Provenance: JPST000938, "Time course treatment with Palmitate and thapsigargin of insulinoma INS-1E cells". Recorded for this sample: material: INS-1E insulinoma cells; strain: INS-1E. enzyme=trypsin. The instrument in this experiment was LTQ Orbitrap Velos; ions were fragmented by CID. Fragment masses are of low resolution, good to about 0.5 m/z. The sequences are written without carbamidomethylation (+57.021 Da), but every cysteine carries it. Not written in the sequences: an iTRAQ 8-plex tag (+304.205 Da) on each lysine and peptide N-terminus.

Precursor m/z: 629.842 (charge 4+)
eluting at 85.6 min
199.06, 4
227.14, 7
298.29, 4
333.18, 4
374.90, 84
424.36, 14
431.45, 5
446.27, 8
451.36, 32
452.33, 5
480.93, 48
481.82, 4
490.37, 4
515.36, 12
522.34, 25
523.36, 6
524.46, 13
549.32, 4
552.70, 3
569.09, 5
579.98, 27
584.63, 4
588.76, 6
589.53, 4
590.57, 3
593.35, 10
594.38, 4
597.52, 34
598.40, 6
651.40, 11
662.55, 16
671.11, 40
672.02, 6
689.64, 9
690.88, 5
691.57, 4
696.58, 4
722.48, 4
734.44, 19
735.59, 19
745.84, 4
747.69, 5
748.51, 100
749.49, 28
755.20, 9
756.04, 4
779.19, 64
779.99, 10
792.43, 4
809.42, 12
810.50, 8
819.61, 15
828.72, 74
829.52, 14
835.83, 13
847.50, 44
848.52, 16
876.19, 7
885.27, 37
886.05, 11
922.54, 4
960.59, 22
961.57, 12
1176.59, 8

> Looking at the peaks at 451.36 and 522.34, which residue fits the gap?
The difference is 70.98, which corresponds to alanine (A), residue mass 71.04.

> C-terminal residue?
K (lysine).

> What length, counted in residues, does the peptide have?
17 residues long.

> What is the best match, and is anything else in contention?
- GQEDLLSEFGQFLPEAK (0.99)

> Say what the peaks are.
y4^2+ (374.90), b5^2+ (424.36), y5^2+ (431.45), y1 (451.36), y1 13C (452.33), b6^2+ (480.93), b2 (490.37), y2 (522.34), y2 13C (523.36), b7^2+ (524.46), y7^2+ (569.09), b8-H2O^2+ (579.98), y8^2+ (597.52), y3 (651.40), b9^2+ (662.55), y9^2+ (671.11), b4 (734.44), y10^2+ (735.59), y4 (748.51), y4 13C (749.49), b11^2+ (755.20), y11^2+ (779.19), b12-H2O^2+ (819.61), b12^2+ (828.72), y12^2+ (835.83), b5 (847.50), b5 13C (848.52), b13-H2O^2+ (876.19), b13^2+ (885.27), b6 (960.59), b6 13C (961.57), b8 (1176.59)

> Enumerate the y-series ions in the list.
y1, y2, y3, y4, y5, y7, y8, y9, y10, y11 and y12.